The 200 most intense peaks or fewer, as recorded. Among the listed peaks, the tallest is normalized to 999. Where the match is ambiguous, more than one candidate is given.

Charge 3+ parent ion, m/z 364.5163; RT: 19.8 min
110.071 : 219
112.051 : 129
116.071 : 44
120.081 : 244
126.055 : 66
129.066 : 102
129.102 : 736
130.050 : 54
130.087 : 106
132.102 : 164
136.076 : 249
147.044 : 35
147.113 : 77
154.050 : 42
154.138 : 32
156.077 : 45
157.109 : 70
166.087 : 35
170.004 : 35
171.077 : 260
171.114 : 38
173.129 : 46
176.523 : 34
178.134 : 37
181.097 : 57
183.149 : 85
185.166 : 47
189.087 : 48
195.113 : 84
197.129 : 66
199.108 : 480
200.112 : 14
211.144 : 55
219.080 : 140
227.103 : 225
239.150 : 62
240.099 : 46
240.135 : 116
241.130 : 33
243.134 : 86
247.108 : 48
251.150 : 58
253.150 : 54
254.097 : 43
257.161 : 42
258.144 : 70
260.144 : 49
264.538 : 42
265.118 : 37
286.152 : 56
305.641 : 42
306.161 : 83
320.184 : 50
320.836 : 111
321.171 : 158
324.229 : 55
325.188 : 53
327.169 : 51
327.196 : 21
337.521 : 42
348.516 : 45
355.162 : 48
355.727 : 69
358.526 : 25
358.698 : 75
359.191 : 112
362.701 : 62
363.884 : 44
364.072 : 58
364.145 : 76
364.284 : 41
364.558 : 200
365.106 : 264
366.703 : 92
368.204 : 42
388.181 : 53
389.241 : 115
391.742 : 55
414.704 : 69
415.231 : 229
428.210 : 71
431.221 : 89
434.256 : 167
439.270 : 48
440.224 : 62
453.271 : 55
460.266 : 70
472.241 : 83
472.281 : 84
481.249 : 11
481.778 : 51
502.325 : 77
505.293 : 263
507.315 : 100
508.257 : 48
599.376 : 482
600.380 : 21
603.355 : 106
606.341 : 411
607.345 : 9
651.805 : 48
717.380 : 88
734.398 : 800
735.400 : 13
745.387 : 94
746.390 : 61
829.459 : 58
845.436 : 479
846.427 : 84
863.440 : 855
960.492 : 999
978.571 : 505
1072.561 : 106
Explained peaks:
y4 2+ 253.150
y2 306.161
y8 3+ 320.836
internal PEQ 355.162
y6-H2O 2+ 358.698
y6-NH3 2+ 359.191
y3 434.256
y8-NH3 2+ 472.241
y4 505.293
y5 606.341
y5 isotope 607.345
y6-NH3 717.380
y6 734.398
y6 isotope 735.400
y7-H2O 845.436
y7-NH3 846.427
y7 863.440
y8 960.492
Interpretation: MPEQTAKRM, probability 99%
Mods: none
Elemental formula: C44H78N14O14S2
Monoisotopic mass: 1090.5263 Da
Mass error: +0.7 ppm
Bond coverage: 7 of 8
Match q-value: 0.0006
From protein: Intraflagellar transport protein 81 homolog (IFT81, Q8WYA0)
Residues: 57-65
Taxon: Homo sapiens
Order taken from the database: R8-M9

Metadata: Taxon: Homo sapiens. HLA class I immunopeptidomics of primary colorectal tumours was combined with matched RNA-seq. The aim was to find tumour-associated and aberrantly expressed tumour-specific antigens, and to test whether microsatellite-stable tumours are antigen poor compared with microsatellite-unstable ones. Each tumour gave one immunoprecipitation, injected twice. Recorded for this sample: material: primary tumor tissue (large intestine); clinical group: colorectal adenocarcinoma; extract: HLA class I peptides (W6/32 immunoprecipitation). No digest: the peptides were measured without adding a protease. The instrument was Orbitrap Ascend.